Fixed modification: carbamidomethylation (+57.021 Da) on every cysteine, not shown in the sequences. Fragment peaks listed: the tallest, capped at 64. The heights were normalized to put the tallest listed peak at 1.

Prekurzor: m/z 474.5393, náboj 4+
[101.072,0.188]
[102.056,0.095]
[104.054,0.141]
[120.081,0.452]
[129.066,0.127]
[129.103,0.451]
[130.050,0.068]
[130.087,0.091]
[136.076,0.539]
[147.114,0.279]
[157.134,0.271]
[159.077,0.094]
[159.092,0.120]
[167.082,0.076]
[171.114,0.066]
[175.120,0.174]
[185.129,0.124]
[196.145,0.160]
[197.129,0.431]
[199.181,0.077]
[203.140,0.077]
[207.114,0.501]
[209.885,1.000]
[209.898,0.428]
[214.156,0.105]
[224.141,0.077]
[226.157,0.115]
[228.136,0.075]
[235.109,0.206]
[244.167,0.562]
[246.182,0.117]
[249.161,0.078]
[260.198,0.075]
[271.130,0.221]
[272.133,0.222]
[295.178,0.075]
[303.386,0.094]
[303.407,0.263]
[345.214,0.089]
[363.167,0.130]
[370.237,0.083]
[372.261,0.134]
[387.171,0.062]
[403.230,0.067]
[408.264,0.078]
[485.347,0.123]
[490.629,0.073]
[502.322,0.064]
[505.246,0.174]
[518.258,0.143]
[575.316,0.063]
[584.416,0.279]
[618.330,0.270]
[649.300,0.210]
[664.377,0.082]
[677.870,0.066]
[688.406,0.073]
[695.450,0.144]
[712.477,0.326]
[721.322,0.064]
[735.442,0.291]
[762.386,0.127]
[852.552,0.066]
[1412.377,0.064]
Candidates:
#1 QIALPFRKPLILCTPK, good, 90%
Elemental formula: C89H151N23O20S
Calculated mass: 1894.1226 Da
Bonds covered: 6 of 15
Source protein: 2-oxoglutarate dehydrogenase, mitochondrial (Ogdh1, A8JNU6)
Position in protein: 837-852
Observed mass: 1894.128 Da
Order not fixed by the main ion series: Q1-L4, P5-I11
Fragment matches:
y1: 147.114
y2: 244.167
y3: 345.214
y4: 505.246
y5: 618.330
y12(2+): 735.442
y12(3+): 490.629
y1-H2O: 129.103
y1-NH3: 130.087
y2-H2O: 226.157
b2-H2O: 224.141
b3-H2O: 295.178
b4-H2O: 408.264
a1: 101.072
a2: 214.156
imm(F): 120.081

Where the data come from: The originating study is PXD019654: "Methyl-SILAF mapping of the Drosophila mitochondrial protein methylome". Sampled organism(s): Drosophila melanogaster. The proteins had been digested by trypsin. Fragmentation was done with HCD.